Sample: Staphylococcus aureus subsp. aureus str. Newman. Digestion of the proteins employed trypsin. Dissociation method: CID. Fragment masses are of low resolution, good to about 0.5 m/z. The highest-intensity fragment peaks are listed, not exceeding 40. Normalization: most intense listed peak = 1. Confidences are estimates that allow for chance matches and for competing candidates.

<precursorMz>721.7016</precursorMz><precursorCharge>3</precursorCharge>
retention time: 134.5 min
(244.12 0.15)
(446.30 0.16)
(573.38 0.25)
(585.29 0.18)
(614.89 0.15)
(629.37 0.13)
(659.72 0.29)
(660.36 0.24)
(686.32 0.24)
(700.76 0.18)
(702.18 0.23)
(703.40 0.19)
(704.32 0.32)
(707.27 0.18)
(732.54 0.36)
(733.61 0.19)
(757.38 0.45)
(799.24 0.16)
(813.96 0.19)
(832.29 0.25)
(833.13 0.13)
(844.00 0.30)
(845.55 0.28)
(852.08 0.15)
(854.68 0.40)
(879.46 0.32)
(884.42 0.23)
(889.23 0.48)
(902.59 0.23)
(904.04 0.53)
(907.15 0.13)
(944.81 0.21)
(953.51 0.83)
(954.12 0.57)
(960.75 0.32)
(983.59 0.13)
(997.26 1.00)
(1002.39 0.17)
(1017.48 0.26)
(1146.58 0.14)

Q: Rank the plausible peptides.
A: (+57.02)-ISEIEKMEEDGLFEVLPK
Confidence in the match: 85%
Other candidates: other, 15%

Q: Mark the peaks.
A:
y2: 244.12
y5: 585.29
b5: 629.37
b11(2+): 659.72
y12(2+): 704.32
b12-H2O(2+): 707.27
y6: 732.54
y6 isotope: 733.61
b6: 757.38
y14(2+): 832.29
y7: 845.55
b14(2+): 854.68
y15(2+): 889.23
y8: 902.59
b15(2+): 904.04
y16(2+): 953.51
b16(2+): 960.75
y17(2+): 997.26
b8 or y9: 1017.48
y10 or b9: 1146.58

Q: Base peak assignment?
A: m/z 997.26 is labelled y17(2+), which refers to the last 17 residues (SEIEKMEEDGLFEVLPK), charge 2+.

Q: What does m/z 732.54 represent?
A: mz=732.54; ion=y6; description=the last 6 residues (FEVLPK), charge 1+

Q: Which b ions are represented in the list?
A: b5, b6, b11, b14, b15 and b16.

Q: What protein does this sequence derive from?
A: Small ribosomal subunit protein uS2 (rpsB, A6QGF6), residues 114 to 131.